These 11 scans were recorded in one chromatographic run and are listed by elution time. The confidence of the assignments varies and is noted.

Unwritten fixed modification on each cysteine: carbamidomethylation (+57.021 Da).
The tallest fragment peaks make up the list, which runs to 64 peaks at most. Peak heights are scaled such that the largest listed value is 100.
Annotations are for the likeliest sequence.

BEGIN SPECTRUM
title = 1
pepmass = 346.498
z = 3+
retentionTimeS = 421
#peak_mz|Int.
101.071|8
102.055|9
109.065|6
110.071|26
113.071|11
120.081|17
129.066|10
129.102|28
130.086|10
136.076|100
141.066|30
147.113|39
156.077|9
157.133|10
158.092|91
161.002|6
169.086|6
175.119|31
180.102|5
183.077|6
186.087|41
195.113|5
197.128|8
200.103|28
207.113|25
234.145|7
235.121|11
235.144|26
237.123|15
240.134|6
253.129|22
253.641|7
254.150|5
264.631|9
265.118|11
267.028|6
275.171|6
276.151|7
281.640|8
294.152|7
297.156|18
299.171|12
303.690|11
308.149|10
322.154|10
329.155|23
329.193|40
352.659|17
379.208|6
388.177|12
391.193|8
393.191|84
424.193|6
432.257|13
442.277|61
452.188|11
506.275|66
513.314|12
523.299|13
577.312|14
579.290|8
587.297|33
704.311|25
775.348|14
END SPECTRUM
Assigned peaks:
| m/z | ion |
|---|---|
| 156.077 | y1 |
| 253.129 | y2 |
| 704.311 | y6 |
| 352.659 | y6²⁺ |
| 775.348 | y7 |
| 388.177 | y7²⁺ |
| 391.193 | b4 |
| 235.121 | y2-H2O |
| 235.144 | a2 |
| 452.188 | int. GEQH |
| 101.071 | immonium Q |
| 102.055 | immonium E |
| 110.071 | immonium H |
| 136.076 | immonium Y |
Call: VYAGEQHPH
Estimated probability: 70%
Runners-up: -

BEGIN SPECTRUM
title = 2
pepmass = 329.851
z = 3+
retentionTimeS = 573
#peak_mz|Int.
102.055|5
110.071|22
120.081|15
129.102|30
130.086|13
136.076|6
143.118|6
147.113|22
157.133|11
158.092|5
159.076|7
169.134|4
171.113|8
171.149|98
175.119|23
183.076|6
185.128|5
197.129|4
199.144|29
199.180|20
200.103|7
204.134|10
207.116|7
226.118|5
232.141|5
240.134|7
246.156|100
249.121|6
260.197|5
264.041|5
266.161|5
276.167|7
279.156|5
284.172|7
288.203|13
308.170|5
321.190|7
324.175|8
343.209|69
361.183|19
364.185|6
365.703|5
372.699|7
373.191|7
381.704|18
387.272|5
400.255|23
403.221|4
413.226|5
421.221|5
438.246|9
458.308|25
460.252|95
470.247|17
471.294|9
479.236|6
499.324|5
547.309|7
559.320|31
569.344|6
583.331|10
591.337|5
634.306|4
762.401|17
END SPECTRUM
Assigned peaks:
| m/z | ion |
|---|---|
| 175.119 | y1 |
| 276.167 | y2 |
| 413.226 | y3 |
| 207.116 | y3²⁺ |
| 470.247 | y4 |
| 583.331 | y5 |
| 365.703 | y6²⁺ |
| 158.092 | y1-NH3 |
| 421.221 | y7-H2O²⁺ |
| 240.134 | b2-H2O |
| 279.156 | b5-H2O²⁺ |
| 324.175 | prec-NH3³⁺ |
| 102.055 | immonium E |
| 110.071 | immonium H |
| 120.081 | immonium F |
Call: KEFLGHTR
Estimated probability: 90%
Runners-up: -
Peptide ends: one end was not made by the enzyme

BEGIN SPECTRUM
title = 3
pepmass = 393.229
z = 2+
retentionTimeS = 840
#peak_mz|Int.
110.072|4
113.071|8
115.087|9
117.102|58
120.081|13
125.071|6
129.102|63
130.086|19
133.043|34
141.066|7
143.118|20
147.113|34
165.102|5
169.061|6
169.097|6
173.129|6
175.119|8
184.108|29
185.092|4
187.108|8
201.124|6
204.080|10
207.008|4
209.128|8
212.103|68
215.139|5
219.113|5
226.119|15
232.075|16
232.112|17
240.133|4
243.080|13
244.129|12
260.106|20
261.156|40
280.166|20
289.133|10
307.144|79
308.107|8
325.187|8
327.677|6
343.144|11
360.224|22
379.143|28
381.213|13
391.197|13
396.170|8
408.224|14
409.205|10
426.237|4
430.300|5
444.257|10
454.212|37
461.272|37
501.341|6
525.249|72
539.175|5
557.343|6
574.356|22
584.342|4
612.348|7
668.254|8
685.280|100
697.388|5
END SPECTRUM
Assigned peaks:
| m/z | ion |
|---|---|
| 147.113 | y1 |
| 261.156 | y2 |
| 360.224 | y3 |
| 461.272 | y4 |
| 574.356 | y5 |
| 212.103 | b2 |
| 325.187 | b3 |
| 426.237 | b4 |
| 129.102 | y1-H2O |
| 130.086 | y1-NH3 |
| 244.129 | y2-NH3 |
| 408.224 | b4-H2O |
| 409.205 | b4-NH3 |
| 184.108 | a2 |
Call: [+26.0157]-ANITVNK
Estimated probability: 75%
Runners-up: -

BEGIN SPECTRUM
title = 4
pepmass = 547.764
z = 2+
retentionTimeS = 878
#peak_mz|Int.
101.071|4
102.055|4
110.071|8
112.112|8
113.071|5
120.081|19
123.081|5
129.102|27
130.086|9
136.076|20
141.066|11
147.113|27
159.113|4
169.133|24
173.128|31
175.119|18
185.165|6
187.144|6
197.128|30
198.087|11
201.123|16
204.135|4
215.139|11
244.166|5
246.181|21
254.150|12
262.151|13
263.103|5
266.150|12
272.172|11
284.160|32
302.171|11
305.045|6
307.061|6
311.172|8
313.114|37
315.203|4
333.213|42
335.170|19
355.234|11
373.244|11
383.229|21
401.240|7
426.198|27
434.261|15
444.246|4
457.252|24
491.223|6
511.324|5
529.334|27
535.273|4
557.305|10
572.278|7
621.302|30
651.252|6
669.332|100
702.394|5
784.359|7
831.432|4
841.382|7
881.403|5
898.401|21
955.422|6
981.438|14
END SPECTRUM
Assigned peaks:
| m/z | ion |
|---|---|
| 175.119 | y1 |
| 272.172 | y2 |
| 457.252 | y4 |
| 572.278 | y5 |
| 669.332 | y6 |
| 335.170 | y6²⁺ |
| 784.359 | y7 |
| 841.382 | y8 |
| 898.401 | y9 |
| 955.422 | y10 |
| 197.128 | b2 |
| 254.150 | b3 |
| 311.172 | b4 |
| 426.198 | b5 |
| 112.112 | a1 |
| 169.133 | a2 |
Call: [+26.0157]-LGGGDPDANPR
Estimated probability: 75%
Runners-up: -

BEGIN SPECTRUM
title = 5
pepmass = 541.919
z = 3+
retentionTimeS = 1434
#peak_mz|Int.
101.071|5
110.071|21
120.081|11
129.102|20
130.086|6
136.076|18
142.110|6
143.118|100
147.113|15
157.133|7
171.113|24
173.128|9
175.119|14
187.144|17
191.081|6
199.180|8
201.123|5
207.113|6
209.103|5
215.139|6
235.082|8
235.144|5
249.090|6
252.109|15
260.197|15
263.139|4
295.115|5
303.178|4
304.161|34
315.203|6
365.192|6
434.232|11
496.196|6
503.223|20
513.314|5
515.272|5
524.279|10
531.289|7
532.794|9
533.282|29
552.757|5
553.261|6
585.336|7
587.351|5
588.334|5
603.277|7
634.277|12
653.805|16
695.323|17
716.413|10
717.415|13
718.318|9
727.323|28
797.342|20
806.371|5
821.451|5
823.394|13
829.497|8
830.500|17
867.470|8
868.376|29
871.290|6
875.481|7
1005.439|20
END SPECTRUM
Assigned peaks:
| m/z | ion |
|---|---|
| 175.119 | y1 |
| 304.161 | y2 |
| 634.277 | y5 |
| 797.342 | y6 |
| 868.376 | y7 |
| 1005.439 | y8 |
| 503.223 | y8²⁺ |
| 552.757 | y9²⁺ |
| 653.805 | y11²⁺ |
| 727.323 | y12²⁺ |
| 171.113 | b2 |
| 695.323 | y12-CH4SO²⁺ |
| 718.318 | y12-H2O²⁺ |
| 143.118 | a2 |
| 173.128 | int. TV-CO |
| 201.123 | int. TV |
| 209.103 | int. HA |
| 249.090 | int. M[+15.9949]T |
| 110.071 | immonium H |
| 136.076 | immonium Y |
| 553.261 | y9²⁺ isotope |
Call: GLM[+15.9949]TTVHAYTNDQ[+0.9840]R
Estimated probability: 70%
Runners-up: GLM[+15.9949]TTVHAYTN[+0.9840]DQR (30%)
The peaks do not settle the modification site.
Protein match: Glyceraldehyde-3-phosphate dehydrogenase (gap, A0A2A2UIN4)
Location: 174-187

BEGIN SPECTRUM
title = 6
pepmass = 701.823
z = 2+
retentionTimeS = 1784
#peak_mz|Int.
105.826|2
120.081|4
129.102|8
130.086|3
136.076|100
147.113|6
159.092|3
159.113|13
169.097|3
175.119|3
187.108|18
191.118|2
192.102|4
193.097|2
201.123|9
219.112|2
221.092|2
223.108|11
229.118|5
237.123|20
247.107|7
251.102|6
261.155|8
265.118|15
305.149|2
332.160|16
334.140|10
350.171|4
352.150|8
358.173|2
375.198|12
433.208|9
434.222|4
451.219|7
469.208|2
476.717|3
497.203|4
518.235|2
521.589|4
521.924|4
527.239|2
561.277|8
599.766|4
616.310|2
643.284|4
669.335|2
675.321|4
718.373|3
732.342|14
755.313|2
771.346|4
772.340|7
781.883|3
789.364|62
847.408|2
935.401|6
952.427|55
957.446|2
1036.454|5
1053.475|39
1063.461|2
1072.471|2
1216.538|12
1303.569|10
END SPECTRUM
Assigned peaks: no assignments
Call: not identified

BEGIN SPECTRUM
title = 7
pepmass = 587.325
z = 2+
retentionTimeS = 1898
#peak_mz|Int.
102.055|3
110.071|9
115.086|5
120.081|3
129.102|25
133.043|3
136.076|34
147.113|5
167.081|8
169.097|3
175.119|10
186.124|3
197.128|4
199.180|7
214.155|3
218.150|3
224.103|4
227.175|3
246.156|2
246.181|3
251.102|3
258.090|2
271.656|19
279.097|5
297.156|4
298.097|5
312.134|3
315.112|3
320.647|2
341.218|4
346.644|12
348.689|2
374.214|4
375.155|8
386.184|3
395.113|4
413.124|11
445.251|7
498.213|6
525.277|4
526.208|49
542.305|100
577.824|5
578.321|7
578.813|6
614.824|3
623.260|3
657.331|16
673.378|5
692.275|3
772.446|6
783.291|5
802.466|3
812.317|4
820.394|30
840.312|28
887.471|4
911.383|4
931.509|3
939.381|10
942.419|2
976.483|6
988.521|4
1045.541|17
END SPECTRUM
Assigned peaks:
| m/z | ion |
|---|---|
| 175.119 | y1 |
| 673.378 | y5 |
| 772.446 | y6 |
| 887.471 | y7 |
| 988.521 | y8 |
| 1045.541 | y9 |
| 186.124 | b2 |
| 169.097 | b2-NH3 |
| 578.321 | prec-H2O²⁺ |
| 578.813 | prec-NH3²⁺ |
Call: KGTDVQAWIR
Estimated probability: 90%
Runners-up: -
Protein match: Lysozyme C (LYZ, P00698)
Location: 134-143
Peptide ends: one end was not made by the enzyme

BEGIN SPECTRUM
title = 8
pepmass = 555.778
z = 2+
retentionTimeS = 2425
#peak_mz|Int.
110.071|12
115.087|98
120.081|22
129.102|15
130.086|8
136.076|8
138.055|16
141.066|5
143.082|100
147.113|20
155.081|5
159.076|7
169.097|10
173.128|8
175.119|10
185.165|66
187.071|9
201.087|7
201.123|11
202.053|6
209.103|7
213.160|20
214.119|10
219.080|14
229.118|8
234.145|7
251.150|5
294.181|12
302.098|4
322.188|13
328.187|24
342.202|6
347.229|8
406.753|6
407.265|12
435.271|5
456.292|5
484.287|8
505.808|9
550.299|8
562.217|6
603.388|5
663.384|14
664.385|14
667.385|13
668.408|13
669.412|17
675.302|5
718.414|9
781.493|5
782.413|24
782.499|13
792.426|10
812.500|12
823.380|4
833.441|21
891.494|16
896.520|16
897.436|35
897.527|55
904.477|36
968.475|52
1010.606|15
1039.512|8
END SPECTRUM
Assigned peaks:
| m/z | ion |
|---|---|
| 147.113 | y1 |
| 294.181 | y2 |
| 407.265 | y3 |
| 667.385 | y5 |
| 782.413 | y6 |
| 897.436 | y7 |
| 968.475 | y8 |
| 1039.512 | y9 |
| 143.082 | b2 |
| 214.119 | b3 |
| 129.102 | y1-H2O |
| 130.086 | y1-NH3 |
| 603.388 | y5-CH4SO |
| 718.414 | y6-CH4SO |
| 833.441 | y7-CH4SO |
| 904.477 | y8-CH4SO |
| 115.087 | a2 |
| 302.098 | int. ADD |
| 120.081 | immonium F |
Call: AAADDLM[+15.9949]LFK
Estimated probability: 99%
Runners-up: -
Protein match: Glutamine synthetase (glnA, D6AXW4)
Location: 228-237
Peptide ends: one end was not made by the enzyme

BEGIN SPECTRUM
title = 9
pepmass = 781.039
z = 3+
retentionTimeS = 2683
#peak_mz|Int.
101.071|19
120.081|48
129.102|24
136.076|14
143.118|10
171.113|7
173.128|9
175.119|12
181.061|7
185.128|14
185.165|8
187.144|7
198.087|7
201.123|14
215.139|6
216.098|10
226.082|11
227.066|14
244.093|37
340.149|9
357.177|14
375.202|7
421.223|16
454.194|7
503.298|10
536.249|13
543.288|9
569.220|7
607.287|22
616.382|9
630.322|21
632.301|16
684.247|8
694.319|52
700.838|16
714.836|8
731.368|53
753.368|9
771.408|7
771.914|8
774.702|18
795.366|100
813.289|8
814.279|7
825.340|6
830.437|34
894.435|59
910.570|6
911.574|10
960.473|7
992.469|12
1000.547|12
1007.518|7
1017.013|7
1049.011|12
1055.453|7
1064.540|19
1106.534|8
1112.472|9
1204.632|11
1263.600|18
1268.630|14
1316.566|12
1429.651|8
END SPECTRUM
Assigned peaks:
| m/z | ion |
|---|---|
| 175.119 | y1 |
| 421.223 | y3 |
| 536.249 | y4 |
| 607.287 | y5 |
| 694.319 | y6 |
| 795.366 | y7 |
| 894.435 | y8 |
| 1007.518 | y9 |
| 1064.540 | y10 |
| 1268.630 | y12 |
| 992.469 | y18²⁺ |
| 1049.011 | y19²⁺ |
| 1106.534 | y20²⁺ |
| 244.093 | b2 |
| 357.177 | b3 |
| 543.288 | y5-CH4SO |
| 630.322 | y6-CH4SO |
| 731.368 | y7-CH4SO |
| 830.437 | y8-CH4SO |
| 1000.547 | y10-CH4SO |
| 1204.632 | y12-CH4SO |
| 960.473 | y18-CH4SO²⁺ |
| 1017.013 | y19-CH4SO²⁺ |
| 226.082 | b2-H2O |
| 227.066 | b2-NH3 |
| 340.149 | b3-NH3 |
| 454.194 | b4-H2O |
| 569.220 | b5-H2O |
| 684.247 | b6-H2O |
| 813.289 | b7-H2O |
| 814.279 | b7-NH3 |
| 1055.453 | b9-NH3 |
| 1112.472 | b10-NH3 |
| 1316.566 | b12-NH3 |
| 1429.651 | b13-NH3 |
| 714.836 | b13-H2O²⁺ |
| 101.071 | a1 |
| 216.098 | a2 |
| 774.702 | prec-H2O³⁺ |
| 143.118 | int. LG-CO |
| 171.113 | int. LG |
| 173.128 | int. VT-CO |
| 201.123 | int. VT |
| 375.202 | int. LGFG |
| 120.081 | immonium F |
Call: QDLDDDEKLGFGIVTSADVM[+15.9949]R at M+1
Estimated probability: 99%
Runners-up: -
Protein match: Agmatinase (speB, D6B1E5)
Location: 203-223

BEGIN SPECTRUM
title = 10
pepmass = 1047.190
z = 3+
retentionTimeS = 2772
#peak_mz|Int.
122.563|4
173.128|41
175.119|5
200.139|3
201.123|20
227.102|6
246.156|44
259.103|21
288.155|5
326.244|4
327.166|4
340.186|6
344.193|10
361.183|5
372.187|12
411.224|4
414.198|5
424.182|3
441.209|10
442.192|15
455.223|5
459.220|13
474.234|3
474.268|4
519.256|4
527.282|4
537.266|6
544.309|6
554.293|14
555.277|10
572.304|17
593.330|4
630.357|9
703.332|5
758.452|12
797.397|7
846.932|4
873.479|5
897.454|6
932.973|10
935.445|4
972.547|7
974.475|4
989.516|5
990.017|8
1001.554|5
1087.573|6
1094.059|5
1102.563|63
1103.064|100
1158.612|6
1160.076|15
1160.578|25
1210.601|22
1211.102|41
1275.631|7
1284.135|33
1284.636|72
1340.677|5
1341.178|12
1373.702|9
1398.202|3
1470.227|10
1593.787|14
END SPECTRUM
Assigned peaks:
| m/z | ion |
|---|---|
| 175.119 | y1 |
| 246.156 | y2 |
| 361.183 | y3 |
| 474.268 | y4 |
| 630.357 | y6 |
| 758.452 | y7 |
| 873.479 | y8 |
| 972.547 | y9 |
| 1087.573 | y10 |
| 1158.612 | y11 |
| 1373.702 | y13 |
| 1593.787 | y15 |
| 797.397 | y15²⁺ |
| 846.932 | y16²⁺ |
| 897.454 | y17²⁺ |
| 932.973 | y18²⁺ |
| 989.516 | y19²⁺ |
| 1102.563 | y21²⁺ |
| 1160.076 | y22²⁺ |
| 1210.601 | y23²⁺ |
| 1284.135 | y24²⁺ |
| 1340.677 | y25²⁺ |
| 201.123 | b2 |
| 288.155 | b3 |
| 459.220 | b5 |
| 572.304 | b6 |
| 935.445 | b9 |
| 1094.059 | y21-NH3²⁺ |
| 1275.631 | y24-NH3²⁺ |
| 327.166 | b4-H2O |
| 441.209 | b5-H2O |
| 442.192 | b5-NH3 |
| 554.293 | b6-H2O |
| 555.277 | b6-NH3 |
| 173.128 | a2 |
| 544.309 | a6 |
| 227.102 | int. PE |
| 259.103 | int. SGN |
| 340.186 | int. PEI |
| 372.187 | int. SGNI |
| 411.224 | int. PEIA |
| 414.198 | int. QADV |
| 990.017 | y19²⁺ isotope |
| 1103.064 | y21²⁺ isotope |
| 1160.578 | y22²⁺ isotope |
| 1211.102 | y23²⁺ isotope |
| 1284.636 | y24²⁺ isotope |
| 1341.178 | y25²⁺ isotope |
Call: TVSGNIFTDPEIATVGYSQADVDKGVIDAR at M+1
Estimated probability: 99%
Runners-up: -

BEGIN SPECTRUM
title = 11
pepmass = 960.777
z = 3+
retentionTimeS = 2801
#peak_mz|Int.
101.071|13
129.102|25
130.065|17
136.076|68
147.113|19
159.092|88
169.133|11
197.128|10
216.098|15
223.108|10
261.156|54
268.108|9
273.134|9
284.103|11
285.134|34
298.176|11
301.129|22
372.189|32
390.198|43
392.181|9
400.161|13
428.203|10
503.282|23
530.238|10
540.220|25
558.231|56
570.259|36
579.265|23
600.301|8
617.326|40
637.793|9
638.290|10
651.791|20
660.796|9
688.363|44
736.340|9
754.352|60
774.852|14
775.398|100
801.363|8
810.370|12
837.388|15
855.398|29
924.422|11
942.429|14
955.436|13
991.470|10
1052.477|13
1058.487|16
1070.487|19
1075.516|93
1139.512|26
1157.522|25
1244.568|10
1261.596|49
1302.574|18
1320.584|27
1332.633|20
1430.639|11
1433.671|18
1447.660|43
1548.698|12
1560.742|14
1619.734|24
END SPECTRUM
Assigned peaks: no assignments
Call: no peptide assigned

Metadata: Protease: trypsin. Fragmentation: HCD; instrument: Orbitrap Exploris 480.